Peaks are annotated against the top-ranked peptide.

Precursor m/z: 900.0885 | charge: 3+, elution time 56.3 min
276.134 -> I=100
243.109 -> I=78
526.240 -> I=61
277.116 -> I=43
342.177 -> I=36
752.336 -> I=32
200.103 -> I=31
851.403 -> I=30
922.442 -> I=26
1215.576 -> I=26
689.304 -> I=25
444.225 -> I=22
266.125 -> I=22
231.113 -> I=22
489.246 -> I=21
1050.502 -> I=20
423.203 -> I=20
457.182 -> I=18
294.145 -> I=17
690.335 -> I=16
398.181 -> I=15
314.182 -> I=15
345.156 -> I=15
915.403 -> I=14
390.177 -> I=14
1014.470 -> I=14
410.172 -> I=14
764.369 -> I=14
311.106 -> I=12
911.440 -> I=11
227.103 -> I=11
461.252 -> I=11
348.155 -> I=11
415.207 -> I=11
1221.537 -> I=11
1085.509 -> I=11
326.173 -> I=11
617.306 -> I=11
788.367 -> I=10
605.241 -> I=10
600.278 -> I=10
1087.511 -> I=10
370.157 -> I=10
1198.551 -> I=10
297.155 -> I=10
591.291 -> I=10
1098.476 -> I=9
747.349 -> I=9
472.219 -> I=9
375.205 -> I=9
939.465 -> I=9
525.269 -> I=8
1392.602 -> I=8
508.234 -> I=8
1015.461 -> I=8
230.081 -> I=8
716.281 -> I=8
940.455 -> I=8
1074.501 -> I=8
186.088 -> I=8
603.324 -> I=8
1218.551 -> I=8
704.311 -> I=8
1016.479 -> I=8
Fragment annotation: y2 = 294.145, y10 = 1215.576, b3 = 243.109, b4 = 342.177, b5 = 489.246, b6 = 617.306, b7 = 764.369, b8 = 911.440, b9 = 1074.501, b10 = 1221.537, y2-H2O = 276.134, y2-NH3 = 277.116, y3-NH3 = 348.155, y10-NH3 = 1198.551, b5-NH3 = 472.219, b6-NH3 = 600.278, b7-NH3 = 747.349, a4 = 314.182, a5 = 461.252, int PEV = 326.173, int QVF = 375.205, int PYH = 398.181, int YM[+15.9949]V = 410.172, int FQF = 423.203, int PEVAQ = 525.269, int PYHQ = 526.240, int FFYM[+15.9949] = 605.241, int PYHQPE = 752.336
Sequence: GGQVFQFFYM[+15.9949]VYPYHQPEVAQF
Match probability: 99%
Modifications: oxidation on M10
Elemental formula: C131H172N28O33S
Precursor mass error: +2.8 ppm
Intensity explained: 56%
Backbone bonds with an ion: 10 of 21
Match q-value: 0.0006
Source protein: Larval serum protein 2 (Lsp2, Q24388)
Residues: 621-642
Protein's organism: Drosophila melanogaster
Cleavage: one end was not made by the enzyme
Stretches of unproven order: G1-Q3, V11-Y12, P13-A20, Q21-F22

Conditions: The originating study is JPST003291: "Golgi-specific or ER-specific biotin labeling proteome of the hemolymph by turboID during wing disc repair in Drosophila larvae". The sample originates from Drosophila melanogaster. Sample details: material: larval hemolymph; genotype: fat body Mgat2-V5-TurboID (Golgi-targeted); treatment: wing disc ablation. Peptides were generated by digestion with trypsin. The instrument was Q Exactive, and the fragmentation method was HCD.